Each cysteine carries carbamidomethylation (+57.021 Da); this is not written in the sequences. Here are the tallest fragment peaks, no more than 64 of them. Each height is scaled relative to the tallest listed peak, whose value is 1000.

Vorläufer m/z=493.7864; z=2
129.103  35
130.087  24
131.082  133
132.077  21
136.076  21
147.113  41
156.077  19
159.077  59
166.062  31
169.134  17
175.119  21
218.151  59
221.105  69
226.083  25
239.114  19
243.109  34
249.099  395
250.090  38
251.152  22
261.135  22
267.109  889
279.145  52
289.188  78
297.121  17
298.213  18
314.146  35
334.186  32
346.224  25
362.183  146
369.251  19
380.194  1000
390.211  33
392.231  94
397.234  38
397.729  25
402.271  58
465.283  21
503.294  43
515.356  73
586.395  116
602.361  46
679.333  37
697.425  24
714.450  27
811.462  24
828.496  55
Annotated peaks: [(129.103, "y1-H2O"), (130.087, "y1-NH3"), (131.082, "a2"), (147.113, "y1"), (159.077, "b2"), (218.151, "y2"), (289.188, "y3"), (402.271, "y4"), (515.356, "y5"), (586.395, "y6"), (697.425, "y7-NH3"), (714.450, "y7"), (811.462, "y8-NH3"), (828.496, "y8")]
Assignment: SANQALLAAK
Certainty: secure
Precursor mass error: +2.6 ppm
Explained intensity: 20%
Backbone bonds with an ion: 8 of 9
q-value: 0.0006
Observed mass: 985.558 Da
Termini: one end was not made by the enzyme

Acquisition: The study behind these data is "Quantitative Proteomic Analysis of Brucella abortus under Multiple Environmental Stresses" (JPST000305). The sample derives from Brucella abortus. The sample: strain: 104-M; material: cells. Digestion of the proteins employed trypsin. Which instrument? Q Exactive.